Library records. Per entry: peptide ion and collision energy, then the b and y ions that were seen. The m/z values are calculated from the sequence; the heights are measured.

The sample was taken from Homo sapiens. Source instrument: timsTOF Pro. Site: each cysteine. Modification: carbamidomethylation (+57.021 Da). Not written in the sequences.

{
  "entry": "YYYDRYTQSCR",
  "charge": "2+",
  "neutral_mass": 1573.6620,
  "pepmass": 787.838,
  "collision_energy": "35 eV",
  "masses": [1400.558, 1240.527, 1153.495, 1025.436, 814.351, 651.288, 335.150],
  "heights": [672, 999, 200, 182, 690, 636, 854],
  "annotation": ["b10", "b9", "b8", "b7", "y6", "y5", "y2"]
}

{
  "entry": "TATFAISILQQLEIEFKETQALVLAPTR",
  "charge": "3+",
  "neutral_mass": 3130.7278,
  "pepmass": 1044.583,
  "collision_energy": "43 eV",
  "masses": [1480.329, 1479.315, 1356.271, 1320.752, 1264.210, 1220.694, 1182.128, 1164.152, 1046.588, 1043.581, 979.552, 968.589, 923.009, 918.529, 858.488, 801.946, 769.493, 737.425, 692.361, 605.329, 492.245, 444.257, 421.208, 373.219],
  "heights": [375, 480, 720, 557, 230, 202, 384, 999, 202, 500, 480, 96, 317, 307, 211, 442, 336, 423, 442, 692, 634, 615, 500, 183],
  "annotation": ["y26++", "b27++", "y24++", "y23++", "y22++", "y21++", "b21++", "y20++", "b10", "y18++", "y17++", "y9", "y16++", "b9", "y15++", "y14++", "y7", "y13++", "b7", "b6", "b5", "y4", "b4", "y3"]
}

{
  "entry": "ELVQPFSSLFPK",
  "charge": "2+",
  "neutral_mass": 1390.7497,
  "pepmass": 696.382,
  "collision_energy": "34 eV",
  "masses": [1149.630, 1148.599, 1050.562, 922.503, 825.451, 678.382],
  "heights": [488, 302, 232, 465, 581, 999],
  "annotation": ["y10", "b10", "y9", "y8", "y7", "y6"]
}

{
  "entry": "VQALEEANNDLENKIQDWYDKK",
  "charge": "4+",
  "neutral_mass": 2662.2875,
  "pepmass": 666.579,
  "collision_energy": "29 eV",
  "masses": [1579.812, 1126.527, 1095.547, 1084.491, 997.484, 982.463, 962.966, 904.944, 855.421, 854.404, 847.923, 790.409, 741.378, 739.377, 670.341, 669.346, 612.325, 553.298, 541.298, 412.255, 299.171, 275.208],
  "heights": [64, 361, 71, 298, 999, 425, 283, 468, 283, 319, 347, 453, 170, 439, 567, 369, 397, 369, 64, 255, 390, 383],
  "annotation": ["y12", "y18++", "y8", "b10", "y16++", "y7", "b17++", "y14++", "b8", "y6", "y13++", "y12++", "b7", "y5", "b6", "y10++", "y9++", "y4", "b5", "b4", "b3", "y2"]
}

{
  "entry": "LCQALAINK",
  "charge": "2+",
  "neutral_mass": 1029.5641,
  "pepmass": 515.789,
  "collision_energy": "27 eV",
  "masses": [917.487, 757.457, 657.339, 629.398, 558.361, 402.181, 374.240, 261.156],
  "heights": [125, 583, 361, 930, 888, 680, 680, 999],
  "annotation": ["y8", "y7", "b6", "y6", "y5", "b3", "y3", "y2"]
}

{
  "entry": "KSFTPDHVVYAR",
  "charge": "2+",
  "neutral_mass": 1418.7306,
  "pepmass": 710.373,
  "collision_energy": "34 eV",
  "masses": [1291.643, 1245.626, 1204.611, 1174.589, 1057.542, 956.495, 859.442, 744.415, 676.330, 607.356, 508.288, 464.250, 409.219, 363.203],
  "heights": [583, 316, 350, 649, 782, 999, 583, 549, 316, 583, 799, 866, 383, 882],
  "annotation": ["y11", "b11", "y10", "b10", "y9", "y8", "y7", "y6", "b6", "y5", "y4", "b4", "y3", "b3"]
}

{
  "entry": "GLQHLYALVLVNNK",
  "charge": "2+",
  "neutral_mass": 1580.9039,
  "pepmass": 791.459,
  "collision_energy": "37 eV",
  "masses": [1321.763, 1283.747, 1207.720, 1146.688, 1108.651, 1033.604, 995.567, 896.499, 870.541, 799.504, 783.415, 712.378, 686.420, 587.351, 549.314, 474.267, 436.230, 375.199, 261.156],
  "heights": [192, 207, 540, 540, 170, 422, 326, 67, 400, 311, 481, 955, 474, 614, 999, 799, 370, 629, 503],
  "annotation": ["b12", "y11", "b11", "y10", "b10", "y9", "b9", "b8", "y8", "y7", "b7", "b6", "y6", "y5", "b5", "y4", "b4", "y3", "y2"]
}

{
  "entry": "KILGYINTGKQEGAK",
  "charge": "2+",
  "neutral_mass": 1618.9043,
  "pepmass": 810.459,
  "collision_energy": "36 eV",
  "masses": [1473.806, 1378.733, 1265.648, 1216.705, 932.480, 818.437, 355.270],
  "heights": [175, 999, 350, 193, 719, 631, 789],
  "annotation": ["b14", "y13", "y12", "b11", "y9", "y8", "b3"]
}

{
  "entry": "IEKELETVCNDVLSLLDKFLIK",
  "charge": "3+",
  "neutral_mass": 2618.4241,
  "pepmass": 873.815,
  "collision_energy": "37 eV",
  "masses": [1543.767, 1430.683, 1237.167, 1189.755, 1189.156, 1180.625, 1125.109, 1124.083, 1076.671, 1060.587, 939.524, 889.000, 876.555, 872.445, 839.466, 742.398, 715.845, 666.311, 648.444, 613.356, 520.349, 500.271, 371.229],
  "heights": [109, 206, 109, 510, 489, 282, 250, 619, 98, 250, 478, 315, 380, 999, 489, 109, 250, 109, 98, 423, 119, 337, 500],
  "annotation": ["b13", "b12", "b21++", "y10", "y20++", "b20++", "y19++", "b19++", "y9", "y18++", "y16++", "y15++", "y7", "b15++", "y14++", "b6", "b12++", "b11++", "y5", "b5", "y4", "b4", "b3"]
}

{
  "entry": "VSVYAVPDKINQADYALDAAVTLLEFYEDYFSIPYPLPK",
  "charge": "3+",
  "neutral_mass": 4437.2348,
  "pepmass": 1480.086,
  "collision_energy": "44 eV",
  "masses": [1689.327, 1631.799, 1607.795, 1550.282, 1469.744, 1468.736, 1404.229, 1339.693, 1330.695, 1266.173, 1209.631, 1061.603, 981.994, 914.535, 827.503, 714.419, 619.345, 617.366, 454.302],
  "heights": [172, 118, 145, 54, 134, 247, 311, 97, 183, 64, 263, 236, 252, 188, 354, 999, 118, 59, 317],
  "annotation": ["b30++", "y13", "b29++", "b28++", "y25++", "y12", "b26++", "y11", "b25++", "b24++", "b23++", "y9", "b18++", "y8", "y7", "y6", "b6", "y5", "y4"]
}